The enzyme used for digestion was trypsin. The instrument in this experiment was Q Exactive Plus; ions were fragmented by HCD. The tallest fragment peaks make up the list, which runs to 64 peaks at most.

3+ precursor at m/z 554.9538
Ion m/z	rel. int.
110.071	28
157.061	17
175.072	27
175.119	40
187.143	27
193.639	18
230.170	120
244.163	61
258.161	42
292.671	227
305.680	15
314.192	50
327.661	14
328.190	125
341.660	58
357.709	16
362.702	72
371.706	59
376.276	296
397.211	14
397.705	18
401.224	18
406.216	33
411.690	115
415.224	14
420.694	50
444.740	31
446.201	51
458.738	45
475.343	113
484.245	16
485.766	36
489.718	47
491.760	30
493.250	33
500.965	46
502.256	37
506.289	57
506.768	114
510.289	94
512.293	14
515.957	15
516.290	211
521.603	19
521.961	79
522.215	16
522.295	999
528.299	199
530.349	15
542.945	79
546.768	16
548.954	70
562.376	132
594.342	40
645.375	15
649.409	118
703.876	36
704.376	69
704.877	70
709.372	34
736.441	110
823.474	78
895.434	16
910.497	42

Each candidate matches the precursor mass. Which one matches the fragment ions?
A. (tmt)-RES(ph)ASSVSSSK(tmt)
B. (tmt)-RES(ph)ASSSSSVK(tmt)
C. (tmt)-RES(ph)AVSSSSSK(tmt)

Chosen: B ((tmt)-RES(ph)ASSSSSVK(tmt)).

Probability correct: 99%
Assigned peaks: 376.276 = y(1)+ +K(tmt); 475.343 = y(2)+ +V; 562.376 = y(3)+ +S; 649.409 = y(4)+ +S; 736.441 = y(5)+ +S; 823.474 = y(6)+ +S; 910.497 = y(7)+ +S; 193.639 = b(1)++ +(tmt)-R; 258.161 = b(2)++ +E; 341.660 = b(3)++ +S(ph); 420.694 = b(5)++ +AS; 292.671 = b(3)-H3PO4++; 328.190 = b(4)-H3PO4++; 371.706 = b(5)-H3PO4++; 411.690 = b(5)-H2O++; 415.224 = b(6)-H3PO4++; 458.738 = b(7)-H3PO4++; 502.256 = b(8)-H3PO4++; 522.295 = precursor-H3PO4+++; 548.954 = precursor-H2O+++; 157.061 = internal SS-H2O; 175.072 = internal SS; 230.170 = intact tag